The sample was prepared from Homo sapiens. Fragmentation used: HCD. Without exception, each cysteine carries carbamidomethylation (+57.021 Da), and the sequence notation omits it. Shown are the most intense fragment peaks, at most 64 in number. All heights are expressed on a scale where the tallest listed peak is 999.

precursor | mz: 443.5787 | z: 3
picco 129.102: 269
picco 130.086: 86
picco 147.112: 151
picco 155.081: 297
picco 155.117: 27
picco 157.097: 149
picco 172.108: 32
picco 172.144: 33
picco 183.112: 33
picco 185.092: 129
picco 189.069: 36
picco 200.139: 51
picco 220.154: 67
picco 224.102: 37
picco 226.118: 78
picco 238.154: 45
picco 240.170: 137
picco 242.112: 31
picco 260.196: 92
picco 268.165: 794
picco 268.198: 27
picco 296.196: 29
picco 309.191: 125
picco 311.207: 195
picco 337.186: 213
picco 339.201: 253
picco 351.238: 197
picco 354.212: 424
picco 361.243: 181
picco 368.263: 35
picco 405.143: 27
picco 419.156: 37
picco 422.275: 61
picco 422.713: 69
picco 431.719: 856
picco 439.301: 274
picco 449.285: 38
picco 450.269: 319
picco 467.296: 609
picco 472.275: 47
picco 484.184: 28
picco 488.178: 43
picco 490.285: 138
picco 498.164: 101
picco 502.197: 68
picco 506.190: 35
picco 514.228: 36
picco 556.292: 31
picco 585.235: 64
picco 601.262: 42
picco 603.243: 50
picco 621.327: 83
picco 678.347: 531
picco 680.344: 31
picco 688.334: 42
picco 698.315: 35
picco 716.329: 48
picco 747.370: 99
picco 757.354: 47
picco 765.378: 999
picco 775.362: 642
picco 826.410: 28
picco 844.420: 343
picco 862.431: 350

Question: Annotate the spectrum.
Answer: 147.112 -> y1 | 260.196 -> y2 | 361.243 -> y3 | 490.285 -> y4 | 621.327 -> y5 | 678.347 -> y6 | 765.378 -> y7 | 862.431 -> y8 | 431.719 -> y8²⁺ | 200.139 -> b2 | 354.212 -> b4 | 467.296 -> b5 | 129.102 -> y1-H2O | 130.086 -> y1-NH3 | 472.275 -> y4-H2O | 747.370 -> y7-H2O | 844.420 -> y8-H2O | 422.713 -> y8-H2O²⁺ | 556.292 -> y11-H2O²⁺ | 183.112 -> b2-NH3 | 337.186 -> b4-NH3 | 449.285 -> b5-H2O | 450.269 -> b5-NH3 | 172.144 -> a2 | 439.301 -> a5 | 155.081 -> int. PG | 157.097 -> int. PS-CO | 185.092 -> int. PS | 189.069 -> int. GM | 224.102 -> int. PSG-H2O | 226.118 -> int. APG | 242.112 -> int. PSG | 268.165 -> int. PGI | 339.201 -> int. APGI | 405.143 -> int. SGME | 419.156 -> int. GMET | 502.197 -> int. PSGME | 603.243 -> int. PSGMET

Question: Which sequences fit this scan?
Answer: KAPGIPSGMETLK
Confidence in the match: almost certain

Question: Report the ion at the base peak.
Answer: The m/z 765.378 peak is y7, meaning the last 7 residues (SGMETLK), charge 1+.

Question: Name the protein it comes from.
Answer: Sulfotransferase 1A1 (SULT1A1, P50225), residues 85 to 97.